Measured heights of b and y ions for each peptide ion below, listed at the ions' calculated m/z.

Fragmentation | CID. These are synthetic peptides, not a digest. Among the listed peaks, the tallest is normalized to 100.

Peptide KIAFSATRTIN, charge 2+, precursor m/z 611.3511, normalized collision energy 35
1. 242.186 / 6 <b2+>
2. 246.145 / 11 <y2+>
3. 274.166 / 1 <b5++>
4. 313.223 / 6 <b3+>
5. 338.193 / 2 <y6++>
6. 347.193 / 1 <y3+>
7. 360.208 / 6 <b7++>
8. 381.709 / 2 <y7++>
9. 438.259 / 4 <b8++>
10. 455.243 / 3 <y8++>
11. 460.292 / 13 <b4+>
12. 488.782 / 14 <b9++>
13. 490.762 / 2 <y9++>
14. 503.294 / 10 <y4+>
15. 545.324 / 100 <b10++>
16. 547.324 / 13 <b5+>
17. 604.341 / 10 <y5+>
18. 618.361 / 2 <b6+>
19. 675.378 / 18 <y6+>
20. 719.409 / 6 <b7+>
21. 762.410 / 45 <y7+>
22. 875.510 / 6 <b8+>
23. 909.479 / 39 <y8+>
24. 976.557 / 17 <b9+>
25. 980.516 / 90 <y9+>
26. 1089.641 / 6 <b10+>
27. 1093.600 / 37 <y10+>

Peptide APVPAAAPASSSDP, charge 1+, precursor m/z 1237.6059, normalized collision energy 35
1. 436.255 / 2 <b5+>
2. 507.293 / 2 <b6+>
3. 578.330 / 8 <b7+>
4. 660.284 / 24 <y7+>
5. 731.321 / 7 <y8+>
6. 746.420 / 4 <b9+>
7. 802.358 / 2 <y9+>
8. 833.452 / 4 <b10+>
9. 873.395 / 1 <y10+>
10. 920.484 / 3 <b11+>
11. 970.448 / 38 <y11+>
12. 1007.516 / 5 <b12+>
13. 1069.516 / 3 <y12+>
14. 1122.543 / 100 <b13+>

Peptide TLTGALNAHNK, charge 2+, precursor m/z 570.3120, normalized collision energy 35
1. 215.139 / 12 <b2+>
2. 261.156 / 11 <y2+>
3. 316.187 / 7 <b3+>
4. 384.212 / 3 <y7++>
5. 398.215 / 7 <y3+>
6. 412.722 / 3 <y8++>
7. 444.245 / 3 <b5+>
8. 463.246 / 100 <y9++>
9. 469.252 / 9 <y4+>
10. 519.788 / 5 <y10++>
11. 557.329 / 3 <b6+>
12. 583.295 / 15 <y5+>
13. 671.372 / 1 <b7+>
14. 696.379 / 22 <y6+>
15. 742.409 / 2 <b8+>
16. 767.416 / 8 <y7+>
17. 824.437 / 32 <y8+>
18. 879.468 / 12 <b9+>
19. 925.485 / 55 <y9+>
20. 993.511 / 7 <b10+>

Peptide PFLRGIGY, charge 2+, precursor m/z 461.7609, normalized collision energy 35
1. 182.081 / 32 <y1+>
2. 239.103 / 23 <y2+>
3. 245.128 / 25 <b2+>
4. 257.660 / 5 <b4++>
5. 286.171 / 2 <b5++>
6. 339.700 / 2 <y6++>
7. 342.713 / 21 <b6++>
8. 358.213 / 11 <b3+>
9. 371.224 / 29 <b7++>
10. 409.208 / 6 <y4+>
11. 413.235 / 3 <y7++>
12. 514.314 / 12 <b4+>
13. 565.309 / 18 <y5+>
14. 571.335 / 4 <b5+>
15. 678.393 / 100 <y6+>
16. 684.419 / 36 <b6+>
17. 741.441 / 38 <b7+>
18. 825.462 / 29 <y7+>

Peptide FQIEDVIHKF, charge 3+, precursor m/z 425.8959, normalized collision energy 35
1. 166.086 / 7 <y1+>
2. 216.124 / 5 <y3++>
3. 272.666 / 12 <y4++>
4. 276.134 / 67 <b2+>
5. 294.181 / 12 <y2+>
6. 322.200 / 44 <y5++>
7. 379.713 / 12 <y6++>
8. 389.218 / 7 <b3+>
9. 431.240 / 28 <y3+>
10. 444.235 / 28 <y7++>
11. 491.753 / 2 <b8++>
12. 500.777 / 100 <y8++>
13. 544.324 / 19 <y4+>
14. 564.806 / 49 <y9++>
15. 633.288 / 16 <b5+>
16. 643.393 / 5 <y5+>
17. 732.356 / 9 <b6+>
18. 758.420 / 14 <y6+>
19. 887.462 / 2 <y7+>

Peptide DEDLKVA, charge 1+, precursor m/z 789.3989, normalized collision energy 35
1. 245.077 / 3 <b2+>
2. 317.218 / 7 <y3+>
3. 360.104 / 44 <b3+>
4. 430.302 / 6 <y4+>
5. 473.188 / 40 <b4+>
6. 545.329 / 3 <y5+>
7. 601.283 / 26 <b5+>
8. 674.372 / 7 <y6+>
9. 700.351 / 100 <b6+>

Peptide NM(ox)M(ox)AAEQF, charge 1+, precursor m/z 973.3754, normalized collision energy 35
1. 409.121 / 7 <b3+>
2. 423.187 / 2 <y3+>
3. 480.158 / 16 <b4+>
4. 551.195 / 28 <b5+>
5. 565.262 / 3 <y5+>
6. 680.238 / 58 <b6+>
7. 712.297 / 18 <y6+>
8. 808.296 / 100 <b7+>
9. 859.332 / 7 <y7+>